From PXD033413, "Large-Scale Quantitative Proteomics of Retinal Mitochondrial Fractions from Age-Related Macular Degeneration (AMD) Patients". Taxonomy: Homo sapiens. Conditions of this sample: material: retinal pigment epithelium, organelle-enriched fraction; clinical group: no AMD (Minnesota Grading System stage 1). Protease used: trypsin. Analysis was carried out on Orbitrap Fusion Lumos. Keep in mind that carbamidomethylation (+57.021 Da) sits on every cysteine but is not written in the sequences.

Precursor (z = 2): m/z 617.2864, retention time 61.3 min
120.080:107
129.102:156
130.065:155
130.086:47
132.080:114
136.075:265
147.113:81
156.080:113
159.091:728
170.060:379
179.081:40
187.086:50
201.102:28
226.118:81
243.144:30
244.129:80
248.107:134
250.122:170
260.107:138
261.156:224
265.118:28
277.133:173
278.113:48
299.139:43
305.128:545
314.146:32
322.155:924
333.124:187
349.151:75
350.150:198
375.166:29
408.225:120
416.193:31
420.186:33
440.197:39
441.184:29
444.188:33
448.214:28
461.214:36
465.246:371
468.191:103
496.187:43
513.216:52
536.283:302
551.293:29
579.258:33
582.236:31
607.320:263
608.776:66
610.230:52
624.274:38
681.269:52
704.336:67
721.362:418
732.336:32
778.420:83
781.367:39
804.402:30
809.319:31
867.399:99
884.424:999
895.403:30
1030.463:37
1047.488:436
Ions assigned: 147.113: y1 +K, 261.156: y2 +N, 408.225: y3 +F, 465.246: y4 +G, 536.283: y5 +A, 607.320: y6 +A, 721.362: y7 +N, 884.424: y8 +Y, 1047.488: y9 +Y, 350.150: b2 +WY, 513.216: b3 +Y, 129.102: y1-H2O, 130.086: y1-NH3, 243.144: y2-H2O, 244.129: y2-NH3, 448.214: y4-NH3, 704.336: y7-NH3, 867.399: y8-NH3, 1030.463: y9-NH3, 610.230: b4-NH3, 681.269: b5-NH3, 809.319: b7-NH3, 322.155: a2, 608.776: precursor-NH3(2+), 278.113: int(YN), 314.146: int(NAAG), 349.151: int(YNA), 420.186: int(YNAA), 120.080: imm(F), 136.075: imm(Y), 159.091: imm(W)
What it could be:
- WYYNAAGFNK (99%)
PTMs: none; Error: -2.6 ppm; Matched intensity: 68%; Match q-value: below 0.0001; Protein's organism: Homo sapiens; Observed mass: 1232.558 Da; Residues the ladder does not order: none